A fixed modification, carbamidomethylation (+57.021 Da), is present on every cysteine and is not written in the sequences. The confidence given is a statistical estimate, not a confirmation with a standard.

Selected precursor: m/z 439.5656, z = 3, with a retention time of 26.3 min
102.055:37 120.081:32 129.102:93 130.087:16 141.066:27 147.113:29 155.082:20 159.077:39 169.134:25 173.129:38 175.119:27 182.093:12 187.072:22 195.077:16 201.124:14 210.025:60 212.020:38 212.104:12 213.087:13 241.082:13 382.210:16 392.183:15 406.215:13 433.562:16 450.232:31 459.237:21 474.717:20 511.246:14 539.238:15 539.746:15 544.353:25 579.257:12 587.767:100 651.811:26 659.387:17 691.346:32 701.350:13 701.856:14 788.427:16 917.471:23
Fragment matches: 147.113 is y1 | 544.353 is y4 | 659.387 is y5 | 788.427 is y6 | 917.471 is y7 | 459.237 is y7++ | 129.102 is y1-H2O | 130.087 is y1-NH3 | 450.232 is y7-H2O++ | 182.093 is b2-H2O | 382.210 is b4-H2O | 511.246 is b5-H2O | 433.562 is p-H2O+++ | 102.055 is immonium E
Peptide matches: {"QATVEEDQRIK": 0.98}
Mods: none
Chemical formula: C54H93N17O21
Calculated mass: 1315.6732 Da
Mass error: +1.3 ppm
Explained intensity: 35%
Backbone bonds with an ion: 5 of 10
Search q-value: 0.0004
From protein: Titin (Ttn, A2ASS6)
Protein positions: 33770-33780
Protein's organism: Mus musculus
Order taken from the database: Q1-V4, Q8-I10

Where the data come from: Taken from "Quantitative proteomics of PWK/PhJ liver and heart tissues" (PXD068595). Species sampled: Mus musculus. Tissue powder lysed in guanidine hydrochloride, reduced, alkylated, trypsin digested, SPE desalted; nanoLC on 50 cm C18 column, Orbitrap Exploris 480, BoxCar DDA acquisition for individual samples; high-pH fractionated pooled library acquired by DDA. Experimental condition: strain: PWK/PhJ; material: heart. Protein cleavage by trypsin. Fragmentation was carried out by HCD, with Orbitrap Exploris 480 as the instrument.